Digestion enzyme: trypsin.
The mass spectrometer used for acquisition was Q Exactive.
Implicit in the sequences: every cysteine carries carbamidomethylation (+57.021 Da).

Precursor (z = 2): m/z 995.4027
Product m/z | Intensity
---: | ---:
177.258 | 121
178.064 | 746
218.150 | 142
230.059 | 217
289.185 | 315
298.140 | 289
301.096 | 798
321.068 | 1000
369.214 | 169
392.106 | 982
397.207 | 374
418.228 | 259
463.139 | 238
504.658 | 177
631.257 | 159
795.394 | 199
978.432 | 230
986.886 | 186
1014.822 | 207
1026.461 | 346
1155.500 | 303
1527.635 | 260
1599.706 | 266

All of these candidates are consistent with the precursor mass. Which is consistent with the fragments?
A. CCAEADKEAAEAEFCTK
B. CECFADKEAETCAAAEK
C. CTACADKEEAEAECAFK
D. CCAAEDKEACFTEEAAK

Answer: D
b and y ions with a match: 4 for A, 1 for B, 0 for C and 10 for D.

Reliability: 99%
Peak assignments:
  218.150 y2
  289.185 y3
  321.068 b2
  392.106 b3
  418.228 y4
  463.139 b4
  795.394 y7
  986.886 prec-NH3 2+
  1026.461 y9
  1155.500 y10
  1527.635 y13